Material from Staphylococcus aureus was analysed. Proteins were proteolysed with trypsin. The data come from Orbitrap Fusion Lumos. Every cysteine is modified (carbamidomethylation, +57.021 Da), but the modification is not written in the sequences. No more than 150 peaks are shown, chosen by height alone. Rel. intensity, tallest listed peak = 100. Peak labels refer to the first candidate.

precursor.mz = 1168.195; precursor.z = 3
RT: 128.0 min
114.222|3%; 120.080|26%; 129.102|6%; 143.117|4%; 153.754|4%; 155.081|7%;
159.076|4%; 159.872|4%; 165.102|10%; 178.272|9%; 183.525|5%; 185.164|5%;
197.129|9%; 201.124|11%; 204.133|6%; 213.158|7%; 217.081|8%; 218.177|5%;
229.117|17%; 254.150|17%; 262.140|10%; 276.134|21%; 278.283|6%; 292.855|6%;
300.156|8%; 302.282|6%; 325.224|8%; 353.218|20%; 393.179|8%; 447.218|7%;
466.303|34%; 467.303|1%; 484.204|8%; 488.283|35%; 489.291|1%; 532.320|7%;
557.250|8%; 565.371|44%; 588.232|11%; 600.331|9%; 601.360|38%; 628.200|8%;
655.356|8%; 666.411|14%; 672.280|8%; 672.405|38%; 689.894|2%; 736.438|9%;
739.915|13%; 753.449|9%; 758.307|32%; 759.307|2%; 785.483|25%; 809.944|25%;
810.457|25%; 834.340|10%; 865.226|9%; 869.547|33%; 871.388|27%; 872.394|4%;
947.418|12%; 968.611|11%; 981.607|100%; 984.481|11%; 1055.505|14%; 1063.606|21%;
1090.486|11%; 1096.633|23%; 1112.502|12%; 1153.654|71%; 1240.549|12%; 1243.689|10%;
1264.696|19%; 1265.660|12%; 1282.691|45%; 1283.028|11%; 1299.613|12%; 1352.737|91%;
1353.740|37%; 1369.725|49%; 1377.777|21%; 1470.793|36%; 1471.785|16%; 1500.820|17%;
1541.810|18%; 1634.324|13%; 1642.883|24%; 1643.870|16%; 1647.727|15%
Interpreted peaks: immonium F (120.080) | y1-H2O (129.102) | y2 (262.140) | b2 (276.134) | y3 (393.179) | y6 (758.307) | y6 iso1 (759.307) | y7 (871.388) | y7 iso1 (872.394) | y8 (984.481) | y9 (1055.505) | b11 (1240.549)
First choice: FQPSNSSDYTIFVAEVASTCNEALLSDYMDK (highly likely)
Elemental formula: C152H228N36O55S2
Theoretical neutral mass: 3501.5592 Da
Matched intensity: 11%
Backbone bonds with an ion: 8 of 30
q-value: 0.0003
Protein match: Oligopeptidase F (SAV1000, A0A0H3JQU5)
Position in protein: 406-436
Organism: Staphylococcus aureus
Order taken from the database: F1-Q2, P3-I11, F12-E22, S26-Y28, D30-K31